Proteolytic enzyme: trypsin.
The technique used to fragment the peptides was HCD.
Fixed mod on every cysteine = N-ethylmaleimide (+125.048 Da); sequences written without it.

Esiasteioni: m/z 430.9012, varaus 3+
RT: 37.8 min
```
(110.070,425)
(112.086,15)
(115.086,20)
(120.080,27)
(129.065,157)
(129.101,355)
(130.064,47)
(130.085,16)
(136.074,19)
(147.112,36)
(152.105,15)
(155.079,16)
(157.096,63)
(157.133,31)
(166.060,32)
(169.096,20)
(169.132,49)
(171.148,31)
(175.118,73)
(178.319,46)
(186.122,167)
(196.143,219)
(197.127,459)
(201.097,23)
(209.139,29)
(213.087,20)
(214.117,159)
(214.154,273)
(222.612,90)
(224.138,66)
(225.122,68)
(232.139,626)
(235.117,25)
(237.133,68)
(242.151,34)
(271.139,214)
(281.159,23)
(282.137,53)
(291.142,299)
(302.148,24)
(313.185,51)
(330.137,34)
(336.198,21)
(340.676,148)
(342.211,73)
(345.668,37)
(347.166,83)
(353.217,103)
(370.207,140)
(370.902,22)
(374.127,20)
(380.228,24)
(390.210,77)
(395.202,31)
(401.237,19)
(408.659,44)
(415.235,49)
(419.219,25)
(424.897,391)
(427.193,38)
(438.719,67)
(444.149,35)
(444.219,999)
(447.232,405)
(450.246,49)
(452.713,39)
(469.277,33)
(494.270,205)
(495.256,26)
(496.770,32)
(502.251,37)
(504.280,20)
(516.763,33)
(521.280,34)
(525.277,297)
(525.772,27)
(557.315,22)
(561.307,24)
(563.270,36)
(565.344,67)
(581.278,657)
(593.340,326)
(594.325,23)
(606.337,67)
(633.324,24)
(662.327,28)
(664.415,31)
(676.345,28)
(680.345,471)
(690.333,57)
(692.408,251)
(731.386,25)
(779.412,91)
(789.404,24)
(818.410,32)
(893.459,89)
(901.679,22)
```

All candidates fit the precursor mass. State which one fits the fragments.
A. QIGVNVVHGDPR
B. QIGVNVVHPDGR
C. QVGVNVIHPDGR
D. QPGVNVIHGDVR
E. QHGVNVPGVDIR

B, sequence QIGVNVVHPDGR.

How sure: 99%
Ion assignments: [(110.070, "immonium H"), (112.086, "immonium R-NH3"), (129.101, "GV-CO internal"), (157.096, "GV internal"), (175.118, "y1+"), (186.122, "VN-CO internal"), (209.139, "VH-CO internal"), (213.087, "PD internal"), (214.117, "VN internal"), (214.154, "a2+"), (222.612, "y4++"), (224.138, "b2-H2O+"), (225.122, "b2-NH3+"), (232.139, "y2+"), (235.117, "HP internal"), (237.133, "VH internal"), (242.151, "b2+"), (271.139, "GVN internal"), (281.159, "b3-H2O+"), (282.137, "y5-H2O++"), (291.142, "y5++"), (313.185, "VNV internal"), (330.137, "y3-NH3+"), (340.676, "y6++"), (347.166, "y3+"), (370.207, "GVNV internal"), (380.228, "b4-H2O+"), (390.210, "y7++"), (415.235, "b8-H2O++"), (424.897, "p-H2O+++"), (427.193, "y4-NH3+"), (438.719, "y8-NH3++"), (444.219, "y4+"), (447.232, "y8++"), (450.246, "NVVH internal"), (494.270, "b5-H2O+"), (495.256, "b5-NH3+"), (496.770, "y9++"), (516.763, "y10-NH3++"), (521.280, "b10-H2O++"), (525.277, "y10++"), (563.270, "y5-H2O+"), (581.278, "y5+"), (593.340, "b6-H2O+"), (594.325, "b6-NH3+"), (680.345, "y6+"), (692.408, "b7-H2O+"), (779.412, "y7+"), (893.459, "y8+")]